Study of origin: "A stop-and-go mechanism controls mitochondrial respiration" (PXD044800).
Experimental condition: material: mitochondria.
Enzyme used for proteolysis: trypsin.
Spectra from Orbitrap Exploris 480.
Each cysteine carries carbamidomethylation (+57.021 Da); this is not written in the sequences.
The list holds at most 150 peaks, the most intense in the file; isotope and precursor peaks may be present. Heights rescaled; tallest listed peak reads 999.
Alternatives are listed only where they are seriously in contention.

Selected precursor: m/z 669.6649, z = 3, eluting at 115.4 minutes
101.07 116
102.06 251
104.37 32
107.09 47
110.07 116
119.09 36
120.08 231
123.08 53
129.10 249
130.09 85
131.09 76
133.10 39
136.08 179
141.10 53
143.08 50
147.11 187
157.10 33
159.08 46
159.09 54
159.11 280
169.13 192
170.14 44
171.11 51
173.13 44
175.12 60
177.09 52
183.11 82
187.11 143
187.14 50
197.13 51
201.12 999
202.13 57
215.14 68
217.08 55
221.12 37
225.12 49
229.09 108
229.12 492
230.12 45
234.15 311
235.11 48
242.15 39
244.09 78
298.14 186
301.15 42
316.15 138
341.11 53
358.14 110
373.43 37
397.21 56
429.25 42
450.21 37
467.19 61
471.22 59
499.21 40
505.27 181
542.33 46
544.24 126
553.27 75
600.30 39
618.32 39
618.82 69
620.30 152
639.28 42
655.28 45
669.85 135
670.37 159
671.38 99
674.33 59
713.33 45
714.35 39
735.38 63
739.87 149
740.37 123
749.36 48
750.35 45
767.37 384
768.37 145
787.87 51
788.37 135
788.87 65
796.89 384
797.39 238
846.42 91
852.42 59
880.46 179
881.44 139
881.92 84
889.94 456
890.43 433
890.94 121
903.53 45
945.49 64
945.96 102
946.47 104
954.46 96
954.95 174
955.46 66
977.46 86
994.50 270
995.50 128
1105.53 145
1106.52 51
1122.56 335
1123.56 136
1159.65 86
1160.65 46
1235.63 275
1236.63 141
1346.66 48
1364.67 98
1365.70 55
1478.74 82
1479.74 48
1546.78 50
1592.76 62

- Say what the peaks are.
  Imm-Q at 101.07, Imm-E at 102.06, Imm-F at 120.08, y1-H2O+ at 129.10, y1-NH3+ at 130.09, y1+ at 147.11, internal SV-CO at 159.11, internal SV at 187.11, a2+ at 201.12, a2+ isotope at 202.13, internal ES at 217.08, internal NN at 229.09, b2+ at 229.12, b2+ isotope at 230.12, y2+ at 234.15, internal LQ at 242.15, internal NE at 244.09, b3-H2O+ at 298.14, internal SVN at 301.15, b3+ at 316.15, internal NNE at 358.14, b4-H2O+ at 397.21, internal NNEL at 471.22, y4+ at 505.27, y9-NH3++ at 553.27, y10++ at 618.32, y5+ at 620.30, y11-NH3++ at 674.33, y12++ at 739.87, y12++ isotope at 740.37, y6-H2O+ at 749.36, y6-NH3+ at 750.35, y6+ at 767.37, y6+ isotope at 768.37, y13-NH3++ at 788.37, y13-NH3++ isotope at 788.87, y13++ at 796.89, y13++ isotope at 797.39, y14++ at 846.42, y7+ at 880.46, y15++ at 889.94, y15++ isotope at 890.43, y15++ 2nd isotope at 890.94, y16++ at 954.46, y16++ isotope at 954.95, y16++ 2nd isotope at 955.46, y8-NH3+ at 977.46, y8+ at 994.50, y8+ isotope at 995.50, y9-NH3+ at 1105.53, y9-NH3+ isotope at 1106.52, y9+ at 1122.56, y9+ isotope at 1123.56, y10+ at 1235.63, y10+ isotope at 1236.63, y11-H2O+ at 1346.66, y11+ at 1364.67, y12+ at 1478.74, y12+ isotope at 1479.74, y13+ at 1592.76

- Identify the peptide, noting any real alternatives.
  VESVNNELQNIFDRDSK (prob. 99%)